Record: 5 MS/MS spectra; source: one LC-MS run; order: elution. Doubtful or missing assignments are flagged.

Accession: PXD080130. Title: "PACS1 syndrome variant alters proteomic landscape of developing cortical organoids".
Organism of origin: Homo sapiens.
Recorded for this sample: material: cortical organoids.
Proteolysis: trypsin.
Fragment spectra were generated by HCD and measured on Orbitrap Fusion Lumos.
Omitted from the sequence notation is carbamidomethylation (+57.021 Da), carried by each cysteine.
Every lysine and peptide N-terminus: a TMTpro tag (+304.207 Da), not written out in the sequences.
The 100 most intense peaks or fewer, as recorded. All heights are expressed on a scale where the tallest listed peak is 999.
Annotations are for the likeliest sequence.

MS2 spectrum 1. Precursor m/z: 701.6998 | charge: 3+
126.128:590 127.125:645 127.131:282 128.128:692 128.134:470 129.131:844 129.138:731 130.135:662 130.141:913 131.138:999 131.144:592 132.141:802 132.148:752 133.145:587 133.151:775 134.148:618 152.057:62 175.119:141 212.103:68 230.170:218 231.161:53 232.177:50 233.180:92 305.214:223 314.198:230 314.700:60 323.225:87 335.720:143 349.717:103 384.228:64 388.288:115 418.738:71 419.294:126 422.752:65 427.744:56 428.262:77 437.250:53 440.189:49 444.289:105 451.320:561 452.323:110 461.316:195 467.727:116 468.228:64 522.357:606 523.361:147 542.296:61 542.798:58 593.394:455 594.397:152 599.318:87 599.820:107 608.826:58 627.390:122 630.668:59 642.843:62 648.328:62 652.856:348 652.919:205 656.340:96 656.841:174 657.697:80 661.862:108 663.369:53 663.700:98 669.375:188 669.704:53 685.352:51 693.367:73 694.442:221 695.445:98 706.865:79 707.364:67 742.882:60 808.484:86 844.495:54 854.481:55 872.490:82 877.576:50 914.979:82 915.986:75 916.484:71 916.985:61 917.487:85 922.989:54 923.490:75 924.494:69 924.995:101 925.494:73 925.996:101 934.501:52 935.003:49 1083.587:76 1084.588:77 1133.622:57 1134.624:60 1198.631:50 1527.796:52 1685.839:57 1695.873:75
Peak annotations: 451.320 y1+ +K; 522.357 y2+ +A; 593.394 y3+ +A; 694.442 y4+ +T; 808.484 y5+ +N; 1133.622 y8+ +PNN; 461.316 b1+ +R; 231.161 b1++; 627.390 b3-H3PO4+; 314.198 b3-H3PO4++; 349.717 b4-H3PO4++; 872.490 b6-H3PO4+; 1083.587 b8-H3PO4+; 542.296 b8-H3PO4++; 599.318 b9-H3PO4++; 656.340 b10-H3PO4++; 706.865 b11-H3PO4++; 440.189 internal-PNNN; 305.214 intact tag; 126.128 reporter ion; 127.125 reporter ion; 127.131 reporter ion; 128.128 reporter ion; 128.134 reporter ion; 129.131 reporter ion; 129.138 reporter ion; 130.135 reporter ion; 130.141 reporter ion; 131.138 reporter ion; 131.144 reporter ion; 132.141 reporter ion; 132.148 reporter ion; 133.145 reporter ion; 133.151 reporter ion; 134.148 reporter ion; 314.700 b3-H3PO4++ M+1; 452.323 y1+ M+1; 523.361 y2+ M+1; 542.798 b8-H3PO4++ M+1; 594.397 y3+ M+1; 599.820 b9-H3PO4++ M+1; 695.445 y4+ M+1; 707.364 b11-H3PO4++ M+1; 1084.588 b8-H3PO4+ M+1; 1134.624 y8+ M+1
Candidate: RPS[+79.9663]ASSPNNNTAAK
Probability: 99%

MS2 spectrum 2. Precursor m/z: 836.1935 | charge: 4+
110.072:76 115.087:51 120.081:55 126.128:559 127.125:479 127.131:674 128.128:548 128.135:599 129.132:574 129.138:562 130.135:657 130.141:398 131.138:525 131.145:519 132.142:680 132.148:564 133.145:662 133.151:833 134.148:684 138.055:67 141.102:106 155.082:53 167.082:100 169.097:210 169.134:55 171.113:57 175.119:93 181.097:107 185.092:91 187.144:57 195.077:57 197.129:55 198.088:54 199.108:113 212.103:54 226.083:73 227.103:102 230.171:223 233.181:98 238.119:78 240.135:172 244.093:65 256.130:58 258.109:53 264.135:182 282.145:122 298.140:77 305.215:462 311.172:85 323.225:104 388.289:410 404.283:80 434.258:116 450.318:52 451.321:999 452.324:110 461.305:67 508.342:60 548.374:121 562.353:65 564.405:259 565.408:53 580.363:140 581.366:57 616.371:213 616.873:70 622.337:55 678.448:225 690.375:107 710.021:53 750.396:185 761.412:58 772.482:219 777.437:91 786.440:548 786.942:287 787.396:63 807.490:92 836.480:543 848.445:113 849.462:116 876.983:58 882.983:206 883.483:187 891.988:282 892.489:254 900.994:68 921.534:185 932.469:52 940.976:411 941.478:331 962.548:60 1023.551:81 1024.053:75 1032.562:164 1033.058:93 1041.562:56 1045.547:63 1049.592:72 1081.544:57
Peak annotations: 451.321 y1+ +K; 564.405 y2+ +L; 678.448 y3+ +N; 807.490 y4+ +E; 921.534 y5+ +N; 1049.592 y6+ +Q; 434.258 b1+ +E; 622.337 b3+ +TS; 750.396 b4+ +Q; 849.462 b5+ +V; 962.548 b6+ +I; 616.371 b8++ +LR; 940.976 b14++; 1032.562 y6-NH3+; 786.440 b12-H3PO4++; 891.988 b14-H3PO4++; 932.469 b14-NH3++; 1041.562 b17-H3PO4++; 1081.544 b17-H2O++; 305.215 intact tag; 126.128 reporter ion; 127.125 reporter ion; 127.131 reporter ion; 128.128 reporter ion; 128.135 reporter ion; 129.132 reporter ion; 129.138 reporter ion; 130.135 reporter ion; 130.141 reporter ion; 131.138 reporter ion; 131.145 reporter ion; 132.142 reporter ion; 132.148 reporter ion; 133.145 reporter ion; 133.151 reporter ion; 134.148 reporter ion; 452.324 y1+ M+1; 565.408 y2+ M+1; 616.873 b8++ M+1; 786.942 b12-H3PO4++ M+1; 892.489 b14-H3PO4++ M+1; 941.478 b14++ M+1
Candidate: ETSQVILRPSSS[+79.9663]PNPTTIQNENLK
Probability: 80%
Other contenders: ETSQVILRPSS[+79.9663]SPNPTTIQNENLK, probability 15%

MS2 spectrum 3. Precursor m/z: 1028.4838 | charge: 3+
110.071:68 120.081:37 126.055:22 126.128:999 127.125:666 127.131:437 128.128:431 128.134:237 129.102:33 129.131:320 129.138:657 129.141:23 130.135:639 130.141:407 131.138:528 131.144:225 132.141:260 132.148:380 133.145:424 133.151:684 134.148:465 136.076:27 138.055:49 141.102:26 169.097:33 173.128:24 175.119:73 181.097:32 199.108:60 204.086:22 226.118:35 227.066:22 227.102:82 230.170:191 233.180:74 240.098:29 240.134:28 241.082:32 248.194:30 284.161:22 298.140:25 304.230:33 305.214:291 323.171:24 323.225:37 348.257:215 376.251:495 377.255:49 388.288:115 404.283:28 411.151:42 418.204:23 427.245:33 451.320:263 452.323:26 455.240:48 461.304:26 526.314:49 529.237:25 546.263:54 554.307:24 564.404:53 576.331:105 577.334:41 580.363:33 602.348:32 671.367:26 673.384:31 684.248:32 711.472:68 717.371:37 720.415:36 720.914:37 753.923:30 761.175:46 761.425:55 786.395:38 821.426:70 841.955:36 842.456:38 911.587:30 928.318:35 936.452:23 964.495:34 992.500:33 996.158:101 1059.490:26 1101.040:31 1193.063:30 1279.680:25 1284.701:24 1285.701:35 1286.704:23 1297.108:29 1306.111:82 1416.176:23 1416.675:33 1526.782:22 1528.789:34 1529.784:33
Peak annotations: 451.320 y1+ +K; 564.404 y2+ +L; 711.472 y3+ +F; 911.587 y5+ +TV; 720.415 y9++; 841.955 y11++ +QD; 376.251 b1+ +A; 602.348 b3+ +PE; 671.367 b4-H3PO4+; 786.395 b5-H3PO4+; 1059.490 b8-H3PO4+; 348.257 a1+; 529.237 internal-DQER; 120.081 imm. F; 305.214 intact tag; 126.128 reporter ion; 127.125 reporter ion; 127.131 reporter ion; 128.128 reporter ion; 128.134 reporter ion; 129.131 reporter ion; 129.138 reporter ion; 129.141 reporter ion; 130.135 reporter ion; 130.141 reporter ion; 131.138 reporter ion; 131.144 reporter ion; 132.141 reporter ion; 132.148 reporter ion; 133.145 reporter ion; 133.151 reporter ion; 134.148 reporter ion; 377.255 b1+ M+1; 452.323 y1+ M+1; 720.914 y9++ M+1; 842.456 y11++ M+1
Candidate: APES[+79.9663]DTGDEDQDQERDTVFLK
Probability: 85%
Other contenders: APESDT[+79.9663]GDEDQDQERDTVFLK, probability 10%

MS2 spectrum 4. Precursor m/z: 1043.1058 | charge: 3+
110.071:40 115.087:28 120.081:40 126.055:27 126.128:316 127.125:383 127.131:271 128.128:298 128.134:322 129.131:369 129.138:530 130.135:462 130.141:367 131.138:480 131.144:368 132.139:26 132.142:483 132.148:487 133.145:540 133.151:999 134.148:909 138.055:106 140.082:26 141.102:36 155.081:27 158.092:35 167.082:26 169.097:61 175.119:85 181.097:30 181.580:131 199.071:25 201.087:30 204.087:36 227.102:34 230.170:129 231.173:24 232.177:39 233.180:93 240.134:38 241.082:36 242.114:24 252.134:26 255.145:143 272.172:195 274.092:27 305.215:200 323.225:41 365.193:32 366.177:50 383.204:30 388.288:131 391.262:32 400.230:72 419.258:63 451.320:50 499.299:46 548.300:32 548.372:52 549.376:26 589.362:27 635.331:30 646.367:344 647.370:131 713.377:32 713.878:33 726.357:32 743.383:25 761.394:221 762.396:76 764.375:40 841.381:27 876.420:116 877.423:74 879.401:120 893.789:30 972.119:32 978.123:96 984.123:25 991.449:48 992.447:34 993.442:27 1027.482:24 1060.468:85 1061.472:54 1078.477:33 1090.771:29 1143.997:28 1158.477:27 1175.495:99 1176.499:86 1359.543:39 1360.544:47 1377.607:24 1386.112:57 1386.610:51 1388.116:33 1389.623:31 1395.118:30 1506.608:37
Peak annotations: 175.119 y1+ +R; 272.172 y2+ +P; 400.230 y3+ +Q; 499.299 y4+ +V; 646.367 y5+ +F; 761.394 y6+ +D; 876.420 y7+ +D; 991.449 y8+ +D; 419.258 b1+ +N; 548.300 b2+ +E; 635.331 b3+ +S; 764.375 b4+ +E; 879.401 b5+ +D; 713.377 b7++ +NK; 158.092 y1-NH3+; 255.145 y2-NH3+; 383.204 y3-NH3+; 743.383 y6-H2O+; 1060.468 y9-H3PO4+; 1175.495 y10-H3PO4+; 391.262 a1+; 120.081 imm. F; 305.215 intact tag; 126.128 reporter ion; 127.125 reporter ion; 127.131 reporter ion; 128.128 reporter ion; 128.134 reporter ion; 129.131 reporter ion; 129.138 reporter ion; 130.135 reporter ion; 130.141 reporter ion; 131.138 reporter ion; 131.144 reporter ion; 132.139 reporter ion; 132.142 reporter ion; 132.148 reporter ion; 133.145 reporter ion; 133.151 reporter ion; 134.148 reporter ion; 647.370 y5+ M+1; 713.878 b7++ M+1; 762.396 y6+ M+1; 877.423 y7+ M+1; 992.447 y8+ M+1; 993.442 y8+ M+2; 1061.472 y9-H3PO4+ M+1; 1176.499 y10-H3PO4+ M+1
Candidate: NESEDNKFS[+79.9663]DDS[+79.9663]DDDFVQPR
Probability: 99%

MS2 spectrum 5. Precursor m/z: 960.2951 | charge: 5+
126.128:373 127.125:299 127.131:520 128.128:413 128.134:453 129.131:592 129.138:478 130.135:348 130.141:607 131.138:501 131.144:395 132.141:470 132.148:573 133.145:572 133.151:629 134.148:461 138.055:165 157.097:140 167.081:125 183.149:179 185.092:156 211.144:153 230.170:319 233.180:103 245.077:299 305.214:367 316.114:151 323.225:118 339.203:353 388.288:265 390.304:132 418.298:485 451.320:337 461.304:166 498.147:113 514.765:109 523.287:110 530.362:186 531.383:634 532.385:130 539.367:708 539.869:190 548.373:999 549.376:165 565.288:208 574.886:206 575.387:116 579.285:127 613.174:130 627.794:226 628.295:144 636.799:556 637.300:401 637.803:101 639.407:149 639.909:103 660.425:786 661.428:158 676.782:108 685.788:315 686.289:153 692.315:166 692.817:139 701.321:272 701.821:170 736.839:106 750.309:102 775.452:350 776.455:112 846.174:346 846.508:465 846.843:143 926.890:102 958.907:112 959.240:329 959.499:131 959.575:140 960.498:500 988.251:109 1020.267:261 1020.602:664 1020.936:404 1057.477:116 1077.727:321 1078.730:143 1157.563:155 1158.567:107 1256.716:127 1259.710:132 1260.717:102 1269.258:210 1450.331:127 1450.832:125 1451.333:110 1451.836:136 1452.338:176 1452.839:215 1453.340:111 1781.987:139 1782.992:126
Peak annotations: 451.320 y1+ +K; 548.373 y2+ +P; 1077.727 y4+ +PK; 539.367 y4++; 574.886 y5++ +A; 639.407 y6++ +E; 846.174 y18+++; 1020.267 y23+++; 418.298 b1+ +L; 531.383 b2+ +L; 660.425 b3+ +E; 775.452 b4+ +D; 1057.477 b6+ +S[+79.9663]D; 530.362 y2-H2O+; 390.304 a1+; 316.114 internal-DEA; 339.203 internal-PLQ; 523.287 internal-PSPLQ; 305.214 intact tag; 126.128 reporter ion; 127.125 reporter ion; 127.131 reporter ion; 128.128 reporter ion; 128.134 reporter ion; 129.131 reporter ion; 129.138 reporter ion; 130.135 reporter ion; 130.141 reporter ion; 131.138 reporter ion; 131.144 reporter ion; 132.141 reporter ion; 132.148 reporter ion; 133.145 reporter ion; 133.151 reporter ion; 134.148 reporter ion; 532.385 b2+ M+1; 539.869 y4++ M+1; 549.376 y2+ M+1; 575.387 y5++ M+1; 639.909 y6++ M+1; 661.428 b3+ M+1; 776.455 b4+ M+1; 846.508 y18+++ M+1; 846.843 y18+++ M+2; 1020.602 y23+++ M+1; 1020.936 y23+++ M+2; 1078.730 y4+ M+1
Candidate: LLEDS[+79.9663]DS[+79.9663]EDEAAPSPLQPALRPNPTAILDEAPKPK
Probability: 98%